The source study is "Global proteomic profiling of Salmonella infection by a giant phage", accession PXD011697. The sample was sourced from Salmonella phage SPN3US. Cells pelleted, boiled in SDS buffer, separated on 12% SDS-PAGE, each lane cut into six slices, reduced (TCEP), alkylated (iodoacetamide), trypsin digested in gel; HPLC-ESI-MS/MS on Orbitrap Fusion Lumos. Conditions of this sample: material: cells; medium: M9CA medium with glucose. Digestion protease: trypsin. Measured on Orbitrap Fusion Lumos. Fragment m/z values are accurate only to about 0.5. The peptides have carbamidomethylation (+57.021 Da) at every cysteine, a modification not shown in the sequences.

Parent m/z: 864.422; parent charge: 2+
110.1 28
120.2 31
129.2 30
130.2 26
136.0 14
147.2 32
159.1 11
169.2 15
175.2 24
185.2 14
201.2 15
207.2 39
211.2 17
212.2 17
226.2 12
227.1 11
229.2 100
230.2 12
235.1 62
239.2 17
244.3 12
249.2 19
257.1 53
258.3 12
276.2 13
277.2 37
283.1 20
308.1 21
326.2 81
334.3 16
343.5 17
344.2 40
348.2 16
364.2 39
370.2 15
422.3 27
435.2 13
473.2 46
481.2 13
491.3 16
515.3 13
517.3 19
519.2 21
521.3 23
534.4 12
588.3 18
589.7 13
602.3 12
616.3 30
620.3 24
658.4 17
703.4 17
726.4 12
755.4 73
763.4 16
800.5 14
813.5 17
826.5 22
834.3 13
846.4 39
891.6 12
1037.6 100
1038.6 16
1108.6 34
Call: [Acetyl]-DVSFEAPNAPHVFQK
Estimated confidence: favoured, 75%
Close rivals: another sequence or form, outside chance, 25%
What each peak is: {"110.1": "Imm-H", "120.2": "Imm-F", "129.2": "y1-H2O", "147.2": "y1", "229.2": "a2", "239.2": "b2-H2O", "257.1": "b2", "326.2": "b3-H2O", "344.2": "b3", "422.3": "y3", "473.2": "b4-H2O", "491.3": "b4", "521.3": "y4", "602.3": "b5-H2O", "620.3": "b5", "658.4": "y5", "755.4": "y6", "826.5": "y7", "1037.6": "y9", "1038.6": "y9 isotope", "1108.6": "y10"}